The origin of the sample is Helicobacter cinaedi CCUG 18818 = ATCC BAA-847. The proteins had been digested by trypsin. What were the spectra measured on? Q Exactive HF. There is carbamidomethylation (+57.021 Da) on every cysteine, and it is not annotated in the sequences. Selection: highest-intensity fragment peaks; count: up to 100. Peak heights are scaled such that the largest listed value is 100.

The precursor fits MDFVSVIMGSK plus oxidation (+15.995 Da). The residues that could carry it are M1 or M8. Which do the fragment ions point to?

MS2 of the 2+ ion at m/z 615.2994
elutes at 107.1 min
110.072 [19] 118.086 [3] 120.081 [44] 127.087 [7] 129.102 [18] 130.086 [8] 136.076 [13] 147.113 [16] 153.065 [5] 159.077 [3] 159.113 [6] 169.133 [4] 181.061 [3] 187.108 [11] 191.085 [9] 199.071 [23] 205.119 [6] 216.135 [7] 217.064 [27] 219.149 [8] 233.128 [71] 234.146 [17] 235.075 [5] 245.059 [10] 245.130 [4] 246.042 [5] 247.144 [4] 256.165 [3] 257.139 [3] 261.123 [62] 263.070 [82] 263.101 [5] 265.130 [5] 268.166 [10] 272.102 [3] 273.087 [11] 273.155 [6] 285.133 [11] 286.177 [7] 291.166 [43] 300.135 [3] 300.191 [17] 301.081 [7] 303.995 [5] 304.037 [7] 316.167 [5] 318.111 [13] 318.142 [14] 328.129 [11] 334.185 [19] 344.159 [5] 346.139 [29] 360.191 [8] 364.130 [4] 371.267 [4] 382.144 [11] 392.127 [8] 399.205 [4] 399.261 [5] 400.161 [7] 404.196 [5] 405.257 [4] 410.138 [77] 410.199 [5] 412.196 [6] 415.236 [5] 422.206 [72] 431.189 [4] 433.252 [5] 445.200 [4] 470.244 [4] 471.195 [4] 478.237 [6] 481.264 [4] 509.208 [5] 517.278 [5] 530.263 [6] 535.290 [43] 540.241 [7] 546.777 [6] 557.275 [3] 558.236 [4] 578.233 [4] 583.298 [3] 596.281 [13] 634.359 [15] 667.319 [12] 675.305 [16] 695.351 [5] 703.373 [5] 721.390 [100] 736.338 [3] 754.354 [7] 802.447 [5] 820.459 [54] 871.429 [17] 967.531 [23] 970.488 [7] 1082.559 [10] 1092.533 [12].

So it is M1: M[+15.9949]DFVSVIMGSK. The assignment to M1 agrees with b2 at 263.070, b3 at 410.138 and y7 at 721.390, while the assignment to M8 does not.

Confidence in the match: confident, 99%
Ion assignments: 120.081 = immonium F, 129.102 = y1-H2O, 130.086 = y1-NH3, 147.113 = y1, 159.113 = internal-VS-CO, 187.108 = internal-VS, 199.071 = b2-CH4SO, 216.135 = y2-H2O, 219.149 = internal-FV-CO, 234.146 = y2, 235.075 = a2, 245.059 = b2-H2O, 245.130 = internal-IM, 247.144 = internal-FV, 263.070 = b2, 263.101 = internal-DF, 268.166 = internal-VSV-H2O, 273.155 = y3-H2O, 286.177 = internal-VSV, 291.166 = y3, 300.191 = internal-SVI, 346.139 = b3-CH4SO, 382.144 = a3, 392.127 = b3-H2O, 399.261 = internal-VSVI, 404.196 = y4-H2O, 410.138 = b3, 422.206 = y4, 509.208 = b4, 517.278 = y5-H2O, 535.290 = y5, 578.233 = b5-H2O, 583.298 = precursor-CH4SO++, 634.359 = y6, 721.390 = y7, 802.447 = y8-H2O, 820.459 = y8, 967.531 = y9, 1082.559 = y10